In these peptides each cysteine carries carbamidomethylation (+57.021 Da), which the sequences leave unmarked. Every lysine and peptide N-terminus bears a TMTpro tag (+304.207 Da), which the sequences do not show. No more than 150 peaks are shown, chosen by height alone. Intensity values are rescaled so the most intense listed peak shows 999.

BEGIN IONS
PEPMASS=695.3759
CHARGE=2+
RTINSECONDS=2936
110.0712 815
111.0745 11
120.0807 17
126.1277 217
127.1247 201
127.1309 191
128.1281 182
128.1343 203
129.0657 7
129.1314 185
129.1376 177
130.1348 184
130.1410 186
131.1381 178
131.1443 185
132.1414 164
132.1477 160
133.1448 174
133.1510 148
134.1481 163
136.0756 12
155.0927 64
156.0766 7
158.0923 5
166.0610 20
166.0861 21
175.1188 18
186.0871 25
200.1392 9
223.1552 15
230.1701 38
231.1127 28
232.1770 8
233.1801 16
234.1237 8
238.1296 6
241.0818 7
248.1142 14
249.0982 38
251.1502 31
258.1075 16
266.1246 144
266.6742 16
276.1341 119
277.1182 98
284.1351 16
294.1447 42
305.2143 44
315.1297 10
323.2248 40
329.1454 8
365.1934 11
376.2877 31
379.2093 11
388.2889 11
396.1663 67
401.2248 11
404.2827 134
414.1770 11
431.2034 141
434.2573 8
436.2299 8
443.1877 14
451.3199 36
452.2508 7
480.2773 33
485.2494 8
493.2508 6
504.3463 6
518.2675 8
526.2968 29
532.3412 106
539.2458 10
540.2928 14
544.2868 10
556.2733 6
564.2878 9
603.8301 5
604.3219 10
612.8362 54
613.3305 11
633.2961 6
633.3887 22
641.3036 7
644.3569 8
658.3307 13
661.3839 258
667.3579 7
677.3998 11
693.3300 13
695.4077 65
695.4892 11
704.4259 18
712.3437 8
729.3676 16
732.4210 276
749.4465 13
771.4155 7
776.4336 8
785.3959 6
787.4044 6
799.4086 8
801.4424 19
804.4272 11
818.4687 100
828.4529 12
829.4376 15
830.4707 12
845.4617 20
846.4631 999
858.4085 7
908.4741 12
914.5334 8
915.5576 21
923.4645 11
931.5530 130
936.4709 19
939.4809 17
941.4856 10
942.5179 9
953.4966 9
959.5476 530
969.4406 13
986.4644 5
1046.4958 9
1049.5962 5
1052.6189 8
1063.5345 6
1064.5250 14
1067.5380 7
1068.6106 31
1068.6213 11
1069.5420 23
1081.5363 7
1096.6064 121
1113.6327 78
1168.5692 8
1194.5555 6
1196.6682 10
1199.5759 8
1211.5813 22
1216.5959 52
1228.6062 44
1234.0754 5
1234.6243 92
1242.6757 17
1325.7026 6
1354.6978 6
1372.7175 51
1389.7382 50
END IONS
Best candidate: VQEANIHQF
Reliability: very strong
Next best: nothing close
Modifications: only the fixed ones; Chemical formula: C56[13C]7H97N15[15N]2O18; Calculated monoisotopic mass: 1388.7373 Da; Precursor error: -0.0 ppm; Share of listed intensity explained: 84%; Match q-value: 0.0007; Protein: Ubiquitin conjugation factor E4 A (Ube4a, Q6P7A2); Observed mass: 1388.737 Da; Termini: one end was not made by the enzyme; Order not fixed by the main ion series: none
Peaks accounted for: [(110.07, "imm(H)"), (111.07, "imm(H) 13C"), (120.08, "imm(F)"), (126.13, "tag reporter"), (127.12, "tag reporter"), (127.13, "tag reporter"), (128.13, "tag reporter"), (128.13, "tag reporter"), (129.13, "tag reporter"), (129.14, "tag reporter"), (130.13, "tag reporter"), (130.14, "tag reporter"), (131.14, "tag reporter"), (131.14, "tag reporter"), (132.14, "tag reporter"), (132.15, "tag reporter"), (133.14, "tag reporter"), (133.15, "tag reporter"), (134.15, "tag reporter"), (158.09, "internal-AN-CO"), (166.09, "y1"), (186.09, "internal-AN"), (223.16, "internal-IH-CO"), (238.13, "internal-HQ-CO"), (251.15, "internal-IH"), (258.11, "internal-QE"), (266.12, "internal-HQ"), (276.13, "y2-H2O"), (277.12, "y2-NH3"), (294.14, "y2"), (305.21, "cleaved tag"), (315.13, "internal-EAN"), (329.15, "internal-QEA"), (365.19, "internal-NIH"), (376.29, "a1"), (379.21, "internal-IHQ"), (404.28, "b1"), (414.18, "y3-NH3"), (431.20, "y3"), (436.23, "internal-ANIH"), (443.19, "internal-QEAN"), (493.25, "internal-NIHQ"), (504.35, "a2"), (532.34, "b2"), (540.29, "b7-NH3 2+"), (544.29, "y4"), (603.83, "b8-H2O 2+"), (604.32, "b8-NH3 2+"), (612.84, "b8 2+"), (633.39, "a3"), (641.30, "y5-NH3"), (644.36, "b3-NH3"), (658.33, "y5"), (661.38, "b3"), (704.43, "a4"), (712.34, "y6-NH3"), (729.37, "y6"), (732.42, "b4"), (818.47, "a5"), (828.45, "b5-H2O"), (829.44, "b5-NH3"), (846.46, "b5"), (858.41, "y7"), (931.55, "a6"), (942.52, "b6-NH3"), (959.55, "b6"), (969.44, "y8-NH3"), (986.46, "y8"), (1068.61, "a7"), (1096.61, "b7"), (1389.74, "precursor")]

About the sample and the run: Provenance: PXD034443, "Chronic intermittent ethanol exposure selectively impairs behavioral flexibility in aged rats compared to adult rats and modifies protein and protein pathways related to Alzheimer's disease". The sample originates from Rattus norvegicus. Sample conditions: material: hippocampus; time: young adult (8 weeks old at start); tmt mix: ethanol gavage and water gavage rats; fraction: 18. Proteins were digested with trypsin. These spectra were measured on Q Exactive HF.